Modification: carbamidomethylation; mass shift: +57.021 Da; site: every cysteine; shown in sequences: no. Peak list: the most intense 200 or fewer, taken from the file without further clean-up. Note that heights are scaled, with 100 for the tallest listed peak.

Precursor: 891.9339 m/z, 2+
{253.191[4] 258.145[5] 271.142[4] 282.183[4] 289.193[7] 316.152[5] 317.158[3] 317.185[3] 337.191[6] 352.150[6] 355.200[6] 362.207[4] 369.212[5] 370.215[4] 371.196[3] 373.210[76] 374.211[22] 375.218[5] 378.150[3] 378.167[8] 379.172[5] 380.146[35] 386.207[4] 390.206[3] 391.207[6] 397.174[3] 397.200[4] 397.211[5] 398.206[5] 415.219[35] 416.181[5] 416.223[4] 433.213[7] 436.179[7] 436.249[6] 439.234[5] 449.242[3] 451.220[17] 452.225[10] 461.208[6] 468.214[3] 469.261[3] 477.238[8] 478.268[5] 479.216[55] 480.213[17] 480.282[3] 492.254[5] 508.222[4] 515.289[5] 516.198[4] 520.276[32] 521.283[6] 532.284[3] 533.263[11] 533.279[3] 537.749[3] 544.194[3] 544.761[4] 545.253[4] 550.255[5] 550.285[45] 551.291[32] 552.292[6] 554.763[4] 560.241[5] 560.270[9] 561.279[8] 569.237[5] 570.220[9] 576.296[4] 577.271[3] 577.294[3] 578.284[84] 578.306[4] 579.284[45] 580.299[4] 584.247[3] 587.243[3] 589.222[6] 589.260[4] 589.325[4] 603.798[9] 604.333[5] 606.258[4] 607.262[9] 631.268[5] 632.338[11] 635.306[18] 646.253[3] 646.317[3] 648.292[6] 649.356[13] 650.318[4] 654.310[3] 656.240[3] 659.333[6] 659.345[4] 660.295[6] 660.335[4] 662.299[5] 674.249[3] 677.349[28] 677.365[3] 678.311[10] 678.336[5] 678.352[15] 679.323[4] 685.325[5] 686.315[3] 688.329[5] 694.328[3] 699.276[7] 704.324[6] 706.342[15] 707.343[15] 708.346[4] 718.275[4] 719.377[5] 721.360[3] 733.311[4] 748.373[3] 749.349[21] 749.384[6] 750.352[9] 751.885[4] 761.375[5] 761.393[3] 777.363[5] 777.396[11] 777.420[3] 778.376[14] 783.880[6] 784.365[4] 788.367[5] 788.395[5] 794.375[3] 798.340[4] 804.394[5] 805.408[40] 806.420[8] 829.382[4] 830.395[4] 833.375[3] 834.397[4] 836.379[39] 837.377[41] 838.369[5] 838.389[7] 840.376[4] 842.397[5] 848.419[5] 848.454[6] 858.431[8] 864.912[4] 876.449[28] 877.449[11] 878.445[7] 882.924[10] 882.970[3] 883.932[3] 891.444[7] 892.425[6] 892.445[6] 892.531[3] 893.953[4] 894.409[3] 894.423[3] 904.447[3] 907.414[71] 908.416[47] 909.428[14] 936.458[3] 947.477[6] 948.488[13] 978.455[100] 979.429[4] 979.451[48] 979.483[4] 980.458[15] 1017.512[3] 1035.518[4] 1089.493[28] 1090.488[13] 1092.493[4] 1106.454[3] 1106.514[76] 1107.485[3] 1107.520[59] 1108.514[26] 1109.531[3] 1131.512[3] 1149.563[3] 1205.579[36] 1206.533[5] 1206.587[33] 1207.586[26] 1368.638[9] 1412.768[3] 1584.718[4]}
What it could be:
* VVTDYVQAASNDFPEK | 99%
Modifications: none | Monoisotopic mass: 1781.8472 Da | Precursor error: +3.4 ppm | Explained intensity: 65% | Precursor neutral mass: 1781.853 Da
Explained peaks:
978.455: y9+
578.284: b5+
373.210: y3+
1106.514: y10+
907.414: y8+
1107.520: y10+ 13C
479.216: internal VTDY
979.451: y9+ 13C
908.416: y8+ 13C
579.284: b5+ 13C
550.285: a5+
837.377: y7+ 13C
805.408: b7+
836.379: y7+
1205.579: y11+
415.219: b4+
380.146: internal TDY
1206.587: y11+ 13C
520.276: y4+
551.291: a5+ 13C
1089.493: y10-NH3+
677.349: b6+
876.449: b8+
1207.586: y11+ 13C2
374.211: y3+ 13C
749.349: y6+
635.306: y5+
980.458: y9+ 13C2
909.428: y8+ 13C2
1090.488: y10-NH3+ 13C
649.356: a6+
877.449: b8+ 13C
882.924: precursor-H2O++
560.270: b5-H2O+
750.352: y6+ 13C
1368.638: y12+
378.167: internal DYV
858.431: b8-H2O+
878.445: b8+ 13C2
355.200: y3-H2O+
552.292: a5+ 13C2
947.477: b9+
521.283: y4+ 13C
848.454: a8+
659.333: b6-H2O+
316.152: internal VTD
375.218: y3+ 13C2
842.397: y15++
258.145: y2-H2O+
397.211: b4-H2O+
545.253: y10-NH3++
1584.718: y14+
271.142: internal QAA
416.223: b4+ 13C
544.761: y10-H2O++
282.183: b3-H2O+
660.335: b6-H2O+ 13C
777.420: a7+

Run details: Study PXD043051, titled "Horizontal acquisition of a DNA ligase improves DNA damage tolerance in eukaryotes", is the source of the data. Sampled organism(s): Adineta vaga. The digest was prepared with trypsin. The instrument used was timsTOF Pro.